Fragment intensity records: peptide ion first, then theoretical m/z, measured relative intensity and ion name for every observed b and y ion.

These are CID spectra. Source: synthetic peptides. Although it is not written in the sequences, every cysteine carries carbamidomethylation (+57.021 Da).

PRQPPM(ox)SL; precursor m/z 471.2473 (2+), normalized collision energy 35
219.134 45 y2
240.140 4 b4²⁺
254.161 80 b2
288.666 12 b5²⁺
362.184 99 b6²⁺
366.169 5 y3
382.220 100 b3
405.700 82 b7²⁺
422.721 3 y7²⁺
463.222 91 y4
479.272 14 b4
560.275 88 y5
576.325 7 b5
688.333 22 y6
723.361 80 b6
810.393 7 b7
844.435 8 y7

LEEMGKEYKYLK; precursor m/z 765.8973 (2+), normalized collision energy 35
243.134 18 b2
260.197 8 y2
372.177 26 b3
409.192 1 b7²⁺
422.234 1 y6²⁺
423.260 27 y3
486.282 3 y7²⁺
503.217 9 b4
514.792 8 y8²⁺
551.355 12 y4
554.771 4 b9²⁺
560.238 8 b5
580.313 38 y9²⁺
636.302 88 b10²⁺
644.834 100 y10²⁺
688.333 10 b6
692.844 43 b11²⁺
709.355 16 y11²⁺
714.419 43 y5
817.376 23 b7
843.461 43 y6
971.556 18 y7
980.439 23 b8
1028.578 62 y8
1108.534 30 b9
1159.618 38 y9
1271.598 25 b10
1288.661 22 y10
1384.682 43 b11

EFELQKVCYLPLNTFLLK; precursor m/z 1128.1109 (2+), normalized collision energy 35
373.281 2 y3
406.161 4 b3
519.245 3 b4
520.349 4 y4
621.397 4 y5
647.304 8 b5
735.440 5 y6
775.398 9 b6
804.963 5 y13²⁺
817.916 1 b13²⁺
848.524 3 y7
868.440 2 b14²⁺
868.992 6 y14²⁺
874.467 30 b7
925.534 15 y15²⁺
941.974 2 b15²⁺
945.577 100 y8
990.055 6 y16²⁺
998.516 2 b16²⁺
1034.498 11 b8
1055.058 1 b17²⁺
1058.661 30 y9
1063.590 3 y17²⁺
1197.561 10 b9
1221.724 20 y10
1310.645 35 b10
1381.755 58 y11
1480.823 35 y12
1520.782 4 b12
1608.918 13 y13
1634.825 1 b13
1735.872 1 b14
1736.977 5 y14
1882.941 1 b15
1979.103 1 y16
1996.025 2 b16

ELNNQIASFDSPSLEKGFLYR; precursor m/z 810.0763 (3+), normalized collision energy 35
357.177 1 b3
599.278 3 b5
605.335 7 y10²⁺
648.851 17 y11²⁺
655.356 2 y5
706.364 14 y12²⁺
712.362 4 b6
779.899 18 y13²⁺
783.451 2 y6
823.415 44 y14²⁺
858.933 100 y15²⁺
915.947 59 b17²⁺
979.505 14 y17²⁺
1036.526 9 y18²⁺
1093.547 16 y19²⁺